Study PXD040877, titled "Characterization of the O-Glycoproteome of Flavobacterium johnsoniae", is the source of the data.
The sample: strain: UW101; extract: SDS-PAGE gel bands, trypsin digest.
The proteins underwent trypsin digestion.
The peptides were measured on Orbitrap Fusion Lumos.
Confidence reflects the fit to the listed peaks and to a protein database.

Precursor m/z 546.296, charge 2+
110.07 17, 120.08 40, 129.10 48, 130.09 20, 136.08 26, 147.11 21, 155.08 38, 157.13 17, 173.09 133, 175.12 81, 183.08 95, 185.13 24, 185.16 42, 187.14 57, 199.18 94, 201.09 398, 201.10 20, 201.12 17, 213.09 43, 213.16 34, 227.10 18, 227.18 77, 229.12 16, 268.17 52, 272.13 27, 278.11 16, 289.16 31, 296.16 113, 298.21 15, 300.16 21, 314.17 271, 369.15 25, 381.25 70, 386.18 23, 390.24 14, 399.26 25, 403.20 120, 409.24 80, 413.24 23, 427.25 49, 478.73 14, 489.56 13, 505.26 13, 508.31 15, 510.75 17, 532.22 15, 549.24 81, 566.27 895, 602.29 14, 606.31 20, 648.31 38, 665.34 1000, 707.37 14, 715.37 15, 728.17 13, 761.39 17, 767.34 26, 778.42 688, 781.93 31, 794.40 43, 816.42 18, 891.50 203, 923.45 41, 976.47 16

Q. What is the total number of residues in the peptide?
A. 9 residues in total.

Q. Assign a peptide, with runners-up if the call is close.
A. EALLVYNNR (confidence 99%)

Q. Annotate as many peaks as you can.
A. 136.08 -> immonium Y | 157.13 -> AL-CO internal | 173.09 -> a2 | 175.12 -> y1 | 183.08 -> b2-H2O | 185.13 -> AL internal | 185.16 -> LV-CO internal | 199.18 -> LL-CO internal | 201.09 -> b2 | 213.16 -> LV internal | 227.18 -> LL internal | 272.13 -> y2-NH3 | 278.11 -> YN internal | 289.16 -> y2 | 296.16 -> b3-H2O | 298.21 -> ALL internal | 314.17 -> b3 | 386.18 -> y3-NH3 | 399.26 -> a4 | 403.20 -> y3 | 409.24 -> b4-H2O | 427.25 -> b4 | 508.31 -> b5-H2O | 549.24 -> y4-NH3 | 566.27 -> y4 | 648.31 -> y5-NH3 | 665.34 -> y5 | 761.39 -> y6-NH3 | 778.42 -> y6 | 891.50 -> y7

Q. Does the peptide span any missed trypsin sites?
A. Count: 0.

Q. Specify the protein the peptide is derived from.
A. Aminotransferase (Fjoh_2271, A5FHM8), residues 390 to 398.

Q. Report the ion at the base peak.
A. m/z 665.34 is due to y5, that is, the last 5 residues (VYNNR), charge 1+.

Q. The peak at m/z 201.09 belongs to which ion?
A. It is b2 at m/z 201.09: the first 2 residues (EA), charge 1+.